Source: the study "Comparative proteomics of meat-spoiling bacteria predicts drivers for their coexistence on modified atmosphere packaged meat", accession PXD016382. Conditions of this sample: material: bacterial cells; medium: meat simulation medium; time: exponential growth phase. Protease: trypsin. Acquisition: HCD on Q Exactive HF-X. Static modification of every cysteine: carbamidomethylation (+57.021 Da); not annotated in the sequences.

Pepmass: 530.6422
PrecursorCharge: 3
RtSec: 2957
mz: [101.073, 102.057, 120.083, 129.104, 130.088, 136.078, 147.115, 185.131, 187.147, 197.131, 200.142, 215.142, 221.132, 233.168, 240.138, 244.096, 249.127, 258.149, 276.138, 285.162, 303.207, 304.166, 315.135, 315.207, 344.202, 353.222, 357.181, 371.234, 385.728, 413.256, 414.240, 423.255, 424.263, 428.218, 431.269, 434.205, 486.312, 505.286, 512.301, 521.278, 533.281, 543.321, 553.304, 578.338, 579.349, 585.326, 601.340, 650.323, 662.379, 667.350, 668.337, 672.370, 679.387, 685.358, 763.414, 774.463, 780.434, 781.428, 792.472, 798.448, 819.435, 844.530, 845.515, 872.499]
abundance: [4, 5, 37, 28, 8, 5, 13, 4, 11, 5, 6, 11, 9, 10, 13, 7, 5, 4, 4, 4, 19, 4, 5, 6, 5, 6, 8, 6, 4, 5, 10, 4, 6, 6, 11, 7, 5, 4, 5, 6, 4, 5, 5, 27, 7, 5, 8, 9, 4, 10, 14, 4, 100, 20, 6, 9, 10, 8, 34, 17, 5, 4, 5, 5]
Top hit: EKIAENLLTFQGVK
Certainty: 0.99
Elemental formula: C72H120N18O22
Precursor error: +14.0 ppm
Explained intensity: 80%
Bond coverage: 9 of 13
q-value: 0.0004
Protein match: UDP-N-acetylmuramate--L-alanine ligase (murC, A0AAW8RB66)
Protein positions: 286-299
Organism: Carnobacterium divergens
Neutral mass: 1588.905 Da
Residues whose order the peaks leave open: E1-K2, A4-N6, G12-V13
Explained peaks: 147.115 y1; 303.207 y3; 431.269 y4; 578.338 y5; 679.387 y6; 792.472 y7; 258.149 b2; 371.234 b3; 685.358 b6; 798.448 b7; 129.104 y1-H2O; 130.088 y1-NH3; 413.256 y4-H2O; 414.240 y4-NH3; 774.463 y7-H2O; 601.340 y11-H2O++; 240.138 b2-H2O; 353.222 b3-H2O; 424.263 b4-H2O; 553.304 b5-H2O; 667.350 b6-H2O; 668.337 b6-NH3; 780.434 b7-H2O; 781.428 b7-NH3; 102.057 a1; 185.131 int(IA); 187.147 int(LT-CO); 197.131 int(LT-H2O); 215.142 int(LT); 221.132 int(TF-CO); 244.096 int(EN); 249.127 int(TF); 276.138 int(FQ); 285.162 int(QGV); 315.135 int(AEN); 357.181 int(ENL); 428.218 int(IAEN); 101.073 immonium Q; 120.083 immonium F